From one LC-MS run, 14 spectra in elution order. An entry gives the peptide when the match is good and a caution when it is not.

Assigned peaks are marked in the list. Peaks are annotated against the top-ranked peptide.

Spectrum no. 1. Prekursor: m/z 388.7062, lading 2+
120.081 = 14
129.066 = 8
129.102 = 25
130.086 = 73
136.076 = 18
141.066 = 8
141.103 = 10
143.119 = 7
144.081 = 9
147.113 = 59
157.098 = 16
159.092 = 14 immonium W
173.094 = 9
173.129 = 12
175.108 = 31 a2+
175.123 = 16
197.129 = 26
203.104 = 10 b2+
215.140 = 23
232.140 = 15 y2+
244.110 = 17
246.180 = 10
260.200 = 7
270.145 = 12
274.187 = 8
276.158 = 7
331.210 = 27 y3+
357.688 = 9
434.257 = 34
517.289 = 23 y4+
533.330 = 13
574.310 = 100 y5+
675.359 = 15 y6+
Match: TTGWVGR
Confidence in the match: 99%
Residues the ladder does not order: G6-R7

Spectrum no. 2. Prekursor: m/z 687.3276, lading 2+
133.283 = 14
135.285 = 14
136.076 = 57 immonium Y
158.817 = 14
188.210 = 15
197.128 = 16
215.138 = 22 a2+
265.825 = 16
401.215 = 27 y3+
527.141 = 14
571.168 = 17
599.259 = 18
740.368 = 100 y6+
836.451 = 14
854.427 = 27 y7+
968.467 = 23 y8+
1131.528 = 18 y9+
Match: ELYNNPQNPER
Confidence in the match: 99%
Residues the ladder does not order: E1-L2, P6-N8, P9-R11

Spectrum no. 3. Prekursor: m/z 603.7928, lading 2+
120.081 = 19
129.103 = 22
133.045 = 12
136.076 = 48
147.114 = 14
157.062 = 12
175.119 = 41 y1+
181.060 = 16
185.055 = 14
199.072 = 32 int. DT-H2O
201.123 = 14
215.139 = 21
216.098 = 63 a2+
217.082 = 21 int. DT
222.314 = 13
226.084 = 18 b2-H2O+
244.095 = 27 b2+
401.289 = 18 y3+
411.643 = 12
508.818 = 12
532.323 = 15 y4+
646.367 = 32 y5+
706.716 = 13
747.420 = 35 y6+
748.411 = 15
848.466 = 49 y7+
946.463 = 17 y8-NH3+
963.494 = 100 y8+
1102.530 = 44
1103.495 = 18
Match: NEDTTNMILR
Confidence in the match: 99%
Residues the ladder does not order: N1-E2

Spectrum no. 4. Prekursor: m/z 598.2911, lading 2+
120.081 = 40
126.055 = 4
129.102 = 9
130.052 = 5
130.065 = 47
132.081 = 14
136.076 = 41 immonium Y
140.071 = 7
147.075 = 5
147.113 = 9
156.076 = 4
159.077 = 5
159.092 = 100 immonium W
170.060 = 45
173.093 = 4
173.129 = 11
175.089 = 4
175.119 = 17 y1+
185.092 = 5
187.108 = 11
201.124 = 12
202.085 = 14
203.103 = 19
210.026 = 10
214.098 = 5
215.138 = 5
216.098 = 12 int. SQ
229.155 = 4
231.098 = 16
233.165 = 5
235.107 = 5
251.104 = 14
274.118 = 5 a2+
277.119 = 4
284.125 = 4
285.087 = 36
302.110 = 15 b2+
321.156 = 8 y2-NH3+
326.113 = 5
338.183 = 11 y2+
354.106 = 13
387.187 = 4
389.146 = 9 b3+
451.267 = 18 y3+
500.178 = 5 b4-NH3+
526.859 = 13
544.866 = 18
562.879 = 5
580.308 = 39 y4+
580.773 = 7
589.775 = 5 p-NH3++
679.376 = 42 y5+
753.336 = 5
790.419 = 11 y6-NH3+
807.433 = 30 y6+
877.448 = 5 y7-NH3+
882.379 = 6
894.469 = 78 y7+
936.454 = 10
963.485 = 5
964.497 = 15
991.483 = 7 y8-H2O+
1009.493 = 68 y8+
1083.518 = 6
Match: WDSQVELYR
Confidence in the match: 99%
Residues the ladder does not order: none

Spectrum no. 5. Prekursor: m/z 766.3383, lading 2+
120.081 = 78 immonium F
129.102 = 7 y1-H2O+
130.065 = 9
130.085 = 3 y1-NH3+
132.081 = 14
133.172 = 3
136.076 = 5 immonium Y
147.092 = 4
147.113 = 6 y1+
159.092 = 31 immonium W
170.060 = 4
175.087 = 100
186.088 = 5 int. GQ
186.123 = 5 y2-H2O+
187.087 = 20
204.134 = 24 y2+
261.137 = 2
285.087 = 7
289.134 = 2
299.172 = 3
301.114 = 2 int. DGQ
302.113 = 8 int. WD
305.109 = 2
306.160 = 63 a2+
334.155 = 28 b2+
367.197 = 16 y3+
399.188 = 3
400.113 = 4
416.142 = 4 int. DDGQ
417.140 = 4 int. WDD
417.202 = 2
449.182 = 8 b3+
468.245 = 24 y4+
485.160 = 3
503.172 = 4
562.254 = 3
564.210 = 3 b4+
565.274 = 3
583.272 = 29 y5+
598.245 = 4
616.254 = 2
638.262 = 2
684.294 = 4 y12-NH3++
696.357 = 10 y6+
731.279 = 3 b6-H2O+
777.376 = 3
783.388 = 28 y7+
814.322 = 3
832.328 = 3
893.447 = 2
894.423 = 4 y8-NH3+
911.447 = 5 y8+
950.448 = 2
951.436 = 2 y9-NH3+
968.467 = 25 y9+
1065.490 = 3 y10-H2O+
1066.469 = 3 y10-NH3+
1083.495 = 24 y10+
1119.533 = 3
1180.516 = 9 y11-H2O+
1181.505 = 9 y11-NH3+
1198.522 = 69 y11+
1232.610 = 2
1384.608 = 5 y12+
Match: FWDDGQSIDTYGK
Confidence in the match: 99%
Residues the ladder does not order: none

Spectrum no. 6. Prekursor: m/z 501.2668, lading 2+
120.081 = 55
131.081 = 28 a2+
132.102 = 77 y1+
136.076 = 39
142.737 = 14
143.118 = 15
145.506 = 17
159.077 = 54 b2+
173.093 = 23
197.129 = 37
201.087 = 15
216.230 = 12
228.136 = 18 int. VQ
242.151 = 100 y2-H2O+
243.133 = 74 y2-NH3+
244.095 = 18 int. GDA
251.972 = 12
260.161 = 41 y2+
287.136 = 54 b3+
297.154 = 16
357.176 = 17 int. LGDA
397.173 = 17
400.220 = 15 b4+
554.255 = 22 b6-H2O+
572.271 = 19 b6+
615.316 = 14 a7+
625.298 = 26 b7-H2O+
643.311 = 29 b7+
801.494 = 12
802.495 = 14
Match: SAQLGDAVQL
Confidence in the match: 99%
Residues the ladder does not order: S1-A2, G5-D6

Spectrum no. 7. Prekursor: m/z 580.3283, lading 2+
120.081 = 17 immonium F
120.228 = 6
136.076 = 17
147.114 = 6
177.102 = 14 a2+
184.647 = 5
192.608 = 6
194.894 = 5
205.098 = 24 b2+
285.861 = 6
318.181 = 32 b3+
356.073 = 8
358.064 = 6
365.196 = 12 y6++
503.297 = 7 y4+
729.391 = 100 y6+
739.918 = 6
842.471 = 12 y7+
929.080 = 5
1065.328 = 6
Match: GFLLPESQIR
Confidence in the match: 80%

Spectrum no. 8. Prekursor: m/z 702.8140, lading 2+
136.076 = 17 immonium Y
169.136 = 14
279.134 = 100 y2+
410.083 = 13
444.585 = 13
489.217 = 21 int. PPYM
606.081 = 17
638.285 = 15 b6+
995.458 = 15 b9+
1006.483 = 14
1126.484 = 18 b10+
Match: DASLNHPPYMPY
Confidence in the match: 80%

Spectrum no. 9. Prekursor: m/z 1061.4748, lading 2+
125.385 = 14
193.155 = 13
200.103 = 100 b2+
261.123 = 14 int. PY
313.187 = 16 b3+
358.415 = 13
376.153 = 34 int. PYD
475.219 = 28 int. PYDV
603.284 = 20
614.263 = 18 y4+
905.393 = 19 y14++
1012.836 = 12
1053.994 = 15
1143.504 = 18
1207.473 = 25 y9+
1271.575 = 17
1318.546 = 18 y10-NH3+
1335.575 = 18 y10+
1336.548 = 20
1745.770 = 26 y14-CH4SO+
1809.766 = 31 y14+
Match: AQIPYDVQYSDIDYM[+15.9949]ER
Confidence in the match: 90%
Residues the ladder does not order: A1-Q2, P4-V7, Y9-D13, Y14-R17

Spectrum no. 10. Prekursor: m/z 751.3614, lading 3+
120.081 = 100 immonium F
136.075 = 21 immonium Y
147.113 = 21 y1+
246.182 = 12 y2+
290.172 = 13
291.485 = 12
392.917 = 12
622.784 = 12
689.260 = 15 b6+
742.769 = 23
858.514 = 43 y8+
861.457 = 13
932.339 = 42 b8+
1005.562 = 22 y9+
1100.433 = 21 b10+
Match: SDGYEHQDPAFFGQNSLLVK
Confidence in the match: 90%
Residues the ladder does not order: S1-H6, Q7-D8, P9-A10, G13-L18

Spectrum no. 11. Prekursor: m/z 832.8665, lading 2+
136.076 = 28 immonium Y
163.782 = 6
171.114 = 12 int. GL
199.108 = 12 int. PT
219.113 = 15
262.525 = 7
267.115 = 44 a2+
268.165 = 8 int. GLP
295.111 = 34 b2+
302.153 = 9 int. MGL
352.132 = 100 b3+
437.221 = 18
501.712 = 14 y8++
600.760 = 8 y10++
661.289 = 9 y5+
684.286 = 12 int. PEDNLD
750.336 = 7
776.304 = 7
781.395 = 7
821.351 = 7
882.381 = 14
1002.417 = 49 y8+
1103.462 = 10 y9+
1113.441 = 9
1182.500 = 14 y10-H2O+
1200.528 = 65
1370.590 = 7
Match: YMGLPTPEDNLDHY
Confidence in the match: 90%
Residues the ladder does not order: Y1-M2, P7-D9, N10-Y14

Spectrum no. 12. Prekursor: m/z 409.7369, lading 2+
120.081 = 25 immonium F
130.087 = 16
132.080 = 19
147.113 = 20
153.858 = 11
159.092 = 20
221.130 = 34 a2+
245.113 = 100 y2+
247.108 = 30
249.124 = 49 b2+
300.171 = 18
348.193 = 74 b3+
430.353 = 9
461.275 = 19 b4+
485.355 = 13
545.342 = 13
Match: TFVIIPE
Confidence in the match: 95%
Residues the ladder does not order: T1-F2, P6-E7

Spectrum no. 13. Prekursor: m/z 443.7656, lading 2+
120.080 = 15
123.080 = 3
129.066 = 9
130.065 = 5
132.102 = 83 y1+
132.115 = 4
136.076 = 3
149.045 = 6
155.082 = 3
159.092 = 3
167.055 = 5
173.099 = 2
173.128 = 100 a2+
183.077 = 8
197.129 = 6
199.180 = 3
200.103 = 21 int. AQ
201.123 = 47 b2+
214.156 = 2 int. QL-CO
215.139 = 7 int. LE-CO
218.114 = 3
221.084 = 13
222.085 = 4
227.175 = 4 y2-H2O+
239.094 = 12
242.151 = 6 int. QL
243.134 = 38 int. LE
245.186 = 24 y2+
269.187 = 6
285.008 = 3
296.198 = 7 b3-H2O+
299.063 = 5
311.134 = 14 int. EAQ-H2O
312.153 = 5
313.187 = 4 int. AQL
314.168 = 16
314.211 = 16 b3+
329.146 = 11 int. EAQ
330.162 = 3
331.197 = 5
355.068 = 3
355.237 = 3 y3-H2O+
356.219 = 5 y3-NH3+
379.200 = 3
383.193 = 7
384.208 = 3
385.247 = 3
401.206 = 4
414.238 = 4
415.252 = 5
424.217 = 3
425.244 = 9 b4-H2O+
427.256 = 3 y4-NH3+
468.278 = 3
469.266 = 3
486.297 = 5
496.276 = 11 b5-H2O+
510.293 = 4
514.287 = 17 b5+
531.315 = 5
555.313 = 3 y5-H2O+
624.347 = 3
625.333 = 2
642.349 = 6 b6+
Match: SLLEAQLL
Confidence in the match: 95%
Residues the ladder does not order: S1-L2, E4-A5

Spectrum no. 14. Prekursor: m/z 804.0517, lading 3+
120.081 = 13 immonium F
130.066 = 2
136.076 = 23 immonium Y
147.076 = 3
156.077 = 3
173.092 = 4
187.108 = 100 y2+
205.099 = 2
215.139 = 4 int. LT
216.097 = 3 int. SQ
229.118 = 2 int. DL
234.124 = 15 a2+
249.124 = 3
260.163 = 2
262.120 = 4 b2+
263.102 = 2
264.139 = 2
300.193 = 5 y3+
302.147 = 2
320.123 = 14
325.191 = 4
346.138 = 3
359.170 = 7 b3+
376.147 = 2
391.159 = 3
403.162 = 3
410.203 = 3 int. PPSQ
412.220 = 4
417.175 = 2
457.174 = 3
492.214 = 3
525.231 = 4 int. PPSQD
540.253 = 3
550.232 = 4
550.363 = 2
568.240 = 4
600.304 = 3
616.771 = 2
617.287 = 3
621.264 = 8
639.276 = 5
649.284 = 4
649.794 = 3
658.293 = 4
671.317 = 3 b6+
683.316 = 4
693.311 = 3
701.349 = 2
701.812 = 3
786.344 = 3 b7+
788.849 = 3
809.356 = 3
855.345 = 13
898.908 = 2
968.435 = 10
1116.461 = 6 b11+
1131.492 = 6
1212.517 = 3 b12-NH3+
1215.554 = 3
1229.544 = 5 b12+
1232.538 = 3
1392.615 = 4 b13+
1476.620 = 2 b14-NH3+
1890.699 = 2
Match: NFPPSQDASGDLYTTSSQLTLPA
Confidence in the match: 90%
Residues the ladder does not order: N1-F2, P4-Q6, A8-D11, T14-T20, P22-A23

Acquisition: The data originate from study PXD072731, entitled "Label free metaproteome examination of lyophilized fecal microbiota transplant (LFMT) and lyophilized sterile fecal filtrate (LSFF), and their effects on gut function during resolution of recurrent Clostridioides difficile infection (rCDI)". The origin of the sample is Homo sapiens. Metaproteomics of stool from recurrent Clostridioides difficile infection patients treated with lyophilized fecal microbiota transplant (LFMT) or lyophilized sterile fecal filtrate (LSFF), at baseline and 24 weeks after treatment. The investigational products themselves were also compared, split into soluble and insoluble fractions. The runs here appear to be the investigational product fractions. Proteins were proteolysed with trypsin. The measurements used Orbitrap Exploris 480 as the mass spectrometer and HCD for fragmentation.